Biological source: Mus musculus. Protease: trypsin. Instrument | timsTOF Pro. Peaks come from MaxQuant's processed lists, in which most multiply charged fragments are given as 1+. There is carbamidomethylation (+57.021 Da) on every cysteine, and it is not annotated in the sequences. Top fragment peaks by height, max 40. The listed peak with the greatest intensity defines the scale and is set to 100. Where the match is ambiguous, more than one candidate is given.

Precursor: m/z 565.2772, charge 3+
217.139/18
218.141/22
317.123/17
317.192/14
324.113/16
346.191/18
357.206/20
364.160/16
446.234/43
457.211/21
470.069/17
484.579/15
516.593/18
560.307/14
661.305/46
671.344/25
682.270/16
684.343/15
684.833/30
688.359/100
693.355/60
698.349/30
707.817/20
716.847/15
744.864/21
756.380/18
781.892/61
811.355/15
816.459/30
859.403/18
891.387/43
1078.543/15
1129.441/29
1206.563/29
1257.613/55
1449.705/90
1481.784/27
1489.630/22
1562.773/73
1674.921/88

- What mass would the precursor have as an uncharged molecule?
  1692.810 Da. Working: subtract the proton mass 1.00728 from the m/z, then multiply by 3.

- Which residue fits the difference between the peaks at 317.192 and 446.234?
  The two peaks differ by 129.042; this matches glutamate (E), residue mass 129.043.

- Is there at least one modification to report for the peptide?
  Yes, the peptide has oxidation on M6.

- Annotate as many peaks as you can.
  317.19 y(3)
446.23 y(4)
688.36 y(6)
816.46 y(7)
1206.56 y(10)
661.31 y(11)++
1449.71 y(12)
1562.77 y(13)
781.89 y(13)++
716.85 y(12)-NH3++
217.14 a(2)

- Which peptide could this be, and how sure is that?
  MLKDEM[+15.9949]NKEIEAAR, 99%

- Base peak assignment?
  The signal at m/z 688.359 corresponds to y(6), namely the last 6 residues (EIEAAR), charge 1+.

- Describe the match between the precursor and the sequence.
  Using the theoretical m/z of 565.2798, one obtains an error of -4.6 ppm.